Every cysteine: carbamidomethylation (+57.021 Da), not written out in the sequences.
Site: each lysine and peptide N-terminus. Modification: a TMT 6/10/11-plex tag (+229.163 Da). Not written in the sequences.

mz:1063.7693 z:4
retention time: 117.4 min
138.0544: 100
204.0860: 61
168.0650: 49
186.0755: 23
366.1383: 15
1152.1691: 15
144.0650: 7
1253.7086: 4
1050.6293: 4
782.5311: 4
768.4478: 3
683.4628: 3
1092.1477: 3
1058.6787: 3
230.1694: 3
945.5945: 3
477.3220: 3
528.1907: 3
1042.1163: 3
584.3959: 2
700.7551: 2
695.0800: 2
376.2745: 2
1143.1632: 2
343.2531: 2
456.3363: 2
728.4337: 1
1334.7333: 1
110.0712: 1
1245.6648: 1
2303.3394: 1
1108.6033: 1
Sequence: LLQVVYLHSNN(+2149.77)ITK with an M+2 precursor
Certainty: very likely
Modifications: an N-glycan of composition HexNAc5Hex7 on N11
Matched intensity: 96%
Protein match: Biglycan (Bgn, P28653)
Location: 302-315
Protein's organism: Mus musculus
Neutral mass: 4251.048 Da (M+2 peak)
Ion assignments:
m/z 110.0712: imm(H)
m/z 138.0544: oxonium HexNAc fragment
m/z 144.0650: oxonium HexNAc fragment
m/z 168.0650: oxonium HexNAc-2H2O
m/z 186.0755: oxonium HexNAc-H2O
m/z 204.0860: oxonium HexNAc
m/z 230.1694: intact tag
m/z 343.2531: b(1)
m/z 366.1383: oxonium HexHexNAc
m/z 376.2745: y(1)
m/z 456.3363: b(2)
m/z 477.3220: y(2)
m/z 528.1907: oxonium Hex2HexNAc
m/z 584.3959: b(3)
m/z 683.4628: b(4)
m/z 700.7551: Y0 3+
m/z 768.4478: Y1 3+
m/z 782.5311: b(5)
m/z 945.5945: b(6)
m/z 1050.6293: Y0 2+
m/z 1058.6787: b(7)
m/z 1152.1691: Y1 2+
m/z 1253.7086: Y2 2+
m/z 1334.7333: Y3 2+
m/z 2303.3394: Y1

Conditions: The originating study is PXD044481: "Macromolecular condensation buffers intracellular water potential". The sample under study is from Mus musculus. The sample: material: primary lung fibroblasts; tmt channels: control, hypoosmotic, hyperosmotic, low temperature, high temperature (duplicates) mixed in one run. Digestion of the proteins employed trypsin. Data were collected with HCD fragmentation on Q Exactive.